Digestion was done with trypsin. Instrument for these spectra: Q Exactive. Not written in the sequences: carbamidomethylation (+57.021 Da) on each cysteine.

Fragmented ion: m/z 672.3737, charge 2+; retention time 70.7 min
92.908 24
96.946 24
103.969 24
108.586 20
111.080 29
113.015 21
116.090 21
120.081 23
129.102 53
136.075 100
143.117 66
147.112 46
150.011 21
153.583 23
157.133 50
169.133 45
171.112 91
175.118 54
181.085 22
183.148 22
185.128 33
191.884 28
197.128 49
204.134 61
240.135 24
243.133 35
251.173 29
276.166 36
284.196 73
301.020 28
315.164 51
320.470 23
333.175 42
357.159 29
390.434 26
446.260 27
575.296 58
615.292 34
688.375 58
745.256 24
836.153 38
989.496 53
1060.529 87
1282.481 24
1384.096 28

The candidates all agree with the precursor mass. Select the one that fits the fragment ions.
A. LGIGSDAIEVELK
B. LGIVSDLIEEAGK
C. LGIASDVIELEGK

Option C. Matched ions (b and y): 3 for A, 4 for B and 9 for C.

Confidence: 99%
What each peak is: 147.112 -> y1, 204.134 -> y2, 333.175 -> y3, 446.260 -> y4, 575.296 -> y5, 688.375 -> y6, 989.496 -> y9, 171.112 -> b2, 284.196 -> b3, 129.102 -> y1-H2O, 315.164 -> y3-H2O, 143.117 -> a2